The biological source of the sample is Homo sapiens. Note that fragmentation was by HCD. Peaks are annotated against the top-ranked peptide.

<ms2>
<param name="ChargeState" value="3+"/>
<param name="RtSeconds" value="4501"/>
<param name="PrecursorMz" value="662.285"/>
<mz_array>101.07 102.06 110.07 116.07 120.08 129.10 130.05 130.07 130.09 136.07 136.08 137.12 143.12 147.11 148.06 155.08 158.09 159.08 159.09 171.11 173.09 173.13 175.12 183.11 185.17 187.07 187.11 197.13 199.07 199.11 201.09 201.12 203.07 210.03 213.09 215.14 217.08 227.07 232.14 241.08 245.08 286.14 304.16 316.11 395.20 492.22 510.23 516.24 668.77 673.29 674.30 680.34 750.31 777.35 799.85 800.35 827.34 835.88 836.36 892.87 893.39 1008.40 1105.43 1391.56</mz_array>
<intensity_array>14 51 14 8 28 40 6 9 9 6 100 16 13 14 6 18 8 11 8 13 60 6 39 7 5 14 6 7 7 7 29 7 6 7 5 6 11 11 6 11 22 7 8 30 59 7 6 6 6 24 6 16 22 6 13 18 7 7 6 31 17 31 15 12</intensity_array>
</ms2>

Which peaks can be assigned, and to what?
immonium E at 102.06; immonium Y at 136.08; int. AV-CO at 143.12; y1-NH3 at 158.09; int. DA-CO at 159.08; int. AV at 171.11; a2 at 173.09; y1 at 175.12; int. DA at 187.07; b2 at 201.09; int. ED-CO at 217.08; int. ED-H2O at 227.07; int. ED at 245.08; int. DAV at 286.14; b3 at 316.11; y3 at 395.20; y4-H2O at 492.22; y4 at 510.23; y11++ at 668.77; y5 at 673.29; y12++ at 750.31; y13++ at 799.85; y13++ 13C at 800.35; y15++ at 892.87; y8 at 1008.40; y9-H2O at 1105.43

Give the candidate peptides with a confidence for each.
AEDAVYGRDGYDYDGYR
Assignment confidence: near certain
Alternatives: none in contention

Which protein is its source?
Serine/arginine-rich splicing factor 1 (SRSF1, Q07955), residues 67 to 83.

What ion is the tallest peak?
The ion immonium Y accounts for m/z 136.08: the immonium ion of tyrosine.